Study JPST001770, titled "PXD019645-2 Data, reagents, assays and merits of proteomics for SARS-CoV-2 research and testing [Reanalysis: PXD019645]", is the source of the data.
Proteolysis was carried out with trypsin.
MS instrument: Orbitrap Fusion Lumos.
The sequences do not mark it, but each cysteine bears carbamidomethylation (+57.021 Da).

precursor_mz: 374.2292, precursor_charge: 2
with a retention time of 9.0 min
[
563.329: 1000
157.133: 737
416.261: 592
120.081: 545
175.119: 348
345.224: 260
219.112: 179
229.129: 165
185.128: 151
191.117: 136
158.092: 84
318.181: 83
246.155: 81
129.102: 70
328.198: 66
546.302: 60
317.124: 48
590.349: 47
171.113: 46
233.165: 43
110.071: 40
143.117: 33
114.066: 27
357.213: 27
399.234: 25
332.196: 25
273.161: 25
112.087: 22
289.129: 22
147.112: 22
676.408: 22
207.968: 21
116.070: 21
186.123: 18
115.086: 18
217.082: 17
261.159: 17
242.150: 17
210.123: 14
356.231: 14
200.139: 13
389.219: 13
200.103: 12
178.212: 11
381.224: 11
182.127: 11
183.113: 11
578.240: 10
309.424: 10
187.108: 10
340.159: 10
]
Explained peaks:
563.329  y5
157.133  a2
416.261  y4
120.081  imm. F
175.119  y1
345.224  y3
219.112  int. FA
229.129  y2-NH3
185.128  b2
191.117  int. FA-CO
158.092  y1-NH3
318.181  int. FAV
246.155  y2
328.198  y3-NH3
546.302  y5-NH3
171.113  int. AV
233.165  int. LF-CO
143.117  int. AV-CO
399.234  y4-NH3
332.196  b3
112.087  imm. R-NH3
676.408  y6
261.159  int. LF
242.150  int. AVA
389.219  int. FAVA
Best hit: ALFAVAR (0.99)
Formula: C35H58N10O8
Calculated monoisotopic mass: 746.4439 Da
Precursor error: -0.1 ppm
Share of listed intensity explained: 89%
Backbone bonds with an ion: 6 of 6
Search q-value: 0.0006